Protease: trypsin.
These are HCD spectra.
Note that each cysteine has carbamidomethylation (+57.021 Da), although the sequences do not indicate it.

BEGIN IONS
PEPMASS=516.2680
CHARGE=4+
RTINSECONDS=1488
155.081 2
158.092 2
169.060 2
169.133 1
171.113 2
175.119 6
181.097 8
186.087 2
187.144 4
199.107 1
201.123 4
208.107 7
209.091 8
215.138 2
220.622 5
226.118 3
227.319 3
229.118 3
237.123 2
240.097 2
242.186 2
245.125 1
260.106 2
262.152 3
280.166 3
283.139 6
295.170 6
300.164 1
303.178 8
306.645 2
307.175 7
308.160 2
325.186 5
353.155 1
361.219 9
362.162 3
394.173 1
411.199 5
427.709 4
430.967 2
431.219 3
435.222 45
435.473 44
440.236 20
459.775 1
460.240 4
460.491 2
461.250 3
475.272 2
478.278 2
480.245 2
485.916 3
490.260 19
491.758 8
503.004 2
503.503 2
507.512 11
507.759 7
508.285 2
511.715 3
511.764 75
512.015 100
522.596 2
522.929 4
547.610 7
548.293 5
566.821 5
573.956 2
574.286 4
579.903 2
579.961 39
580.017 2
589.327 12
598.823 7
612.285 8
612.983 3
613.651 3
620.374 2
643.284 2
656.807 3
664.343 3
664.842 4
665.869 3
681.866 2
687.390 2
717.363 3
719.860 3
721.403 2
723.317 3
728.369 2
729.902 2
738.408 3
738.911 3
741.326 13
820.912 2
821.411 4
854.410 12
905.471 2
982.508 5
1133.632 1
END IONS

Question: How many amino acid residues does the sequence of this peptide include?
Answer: The peptide has 19 residues.

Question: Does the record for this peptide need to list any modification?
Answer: No, none to report.

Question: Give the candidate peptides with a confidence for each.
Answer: QPVPGQQMTLKIEGDHGAR
How sure: confident
Next best: none found

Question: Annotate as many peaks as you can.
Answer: 512.015 prec-NH3++++, 511.764 prec-H2O++++, 435.222 y16++++, 435.473 y16++++ isotope, 579.961 y16+++, 440.236 y4+, 741.326 y7+, 854.410 y8+, 491.758 y9++, 612.285 y6+, 303.178 y3+, 209.091 b2-NH3+, 208.107 b2-H2O+, 598.823 y11++, 307.175 b3-H2O+, 547.610 y15+++, 283.139 int PGQ, 175.119 y1+, 220.622 y4++, 982.508 y9+, 325.186 b3+, 411.199 int PGQQ, 548.293 y10++, 427.709 y8++, 187.144 int TL-CO, 664.842 y12++ isotope, 612.983 y17+++, 719.860 y13-NH3++, 362.162 y7-H2O++, 461.250 b5-H2O+, 664.343 y12++, 226.118 b2+, 723.317 y7-H2O+, 717.363 b7-H2O+, 485.916 y13+++, 728.369 y13++, 306.645 y6++, 155.081 int PG, 820.912 y15++, 186.087 int GQ, 158.092 y1-NH3+, 308.160 b3-NH3+, 643.284 int PGQQMT, 242.186 int LK, 215.138 int TL, 260.106 int QM